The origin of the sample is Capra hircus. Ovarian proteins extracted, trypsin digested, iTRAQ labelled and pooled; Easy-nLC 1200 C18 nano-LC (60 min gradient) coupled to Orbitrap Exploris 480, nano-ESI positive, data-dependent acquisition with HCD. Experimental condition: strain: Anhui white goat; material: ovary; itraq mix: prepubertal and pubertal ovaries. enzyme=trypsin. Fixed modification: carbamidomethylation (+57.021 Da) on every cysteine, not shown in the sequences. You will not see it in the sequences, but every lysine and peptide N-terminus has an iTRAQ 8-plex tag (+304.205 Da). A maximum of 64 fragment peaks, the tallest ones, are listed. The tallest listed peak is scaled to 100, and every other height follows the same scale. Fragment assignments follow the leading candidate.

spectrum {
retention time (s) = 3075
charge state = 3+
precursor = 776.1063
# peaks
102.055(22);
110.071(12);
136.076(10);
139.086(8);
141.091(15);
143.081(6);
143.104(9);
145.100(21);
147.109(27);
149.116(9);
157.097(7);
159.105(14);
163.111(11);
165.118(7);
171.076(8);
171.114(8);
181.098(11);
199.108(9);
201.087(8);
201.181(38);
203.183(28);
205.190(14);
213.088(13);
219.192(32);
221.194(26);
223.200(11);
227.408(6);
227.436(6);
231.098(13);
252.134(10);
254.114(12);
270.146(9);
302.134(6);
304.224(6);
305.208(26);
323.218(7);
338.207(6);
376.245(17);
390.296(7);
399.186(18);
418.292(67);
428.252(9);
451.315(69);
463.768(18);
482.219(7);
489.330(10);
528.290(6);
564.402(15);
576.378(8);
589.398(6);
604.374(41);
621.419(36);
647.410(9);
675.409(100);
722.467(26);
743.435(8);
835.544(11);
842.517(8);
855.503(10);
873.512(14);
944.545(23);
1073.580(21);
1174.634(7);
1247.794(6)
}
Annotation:
m/z 675.409: b3
m/z 451.315: y1
m/z 418.292: b1
m/z 604.374: b2
m/z 621.419: y3
m/z 305.208: intact tag
m/z 722.467: y4
m/z 944.545: b6
m/z 102.055: imm. E
m/z 1073.580: b7
m/z 399.186: internal PTAE
m/z 564.402: y2
m/z 873.512: b5
m/z 231.098: internal ET
m/z 835.544: y5
m/z 181.098: internal PT-H2O
m/z 855.503: b5-H2O
m/z 252.134: internal APT-H2O
m/z 647.410: a3
m/z 199.108: internal PT
m/z 270.146: internal APT
m/z 201.087: internal AE
m/z 576.378: a2
m/z 1174.634: b8
m/z 390.296: a1
m/z 302.134: internal TAE
Sequence: IWAPTAETSTELTGLK
Reliability: high, 99%
Also possible: none
Modifications: only the fixed ones; Formula: C91[13C]14H172N24[15N]2O32; Mass error: -3.0 ppm; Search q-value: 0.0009; Organism: Capra hircus; Precursor neutral mass: 2325.297 Da; Residues whose order the peaks leave open: P4-T5, S9-E11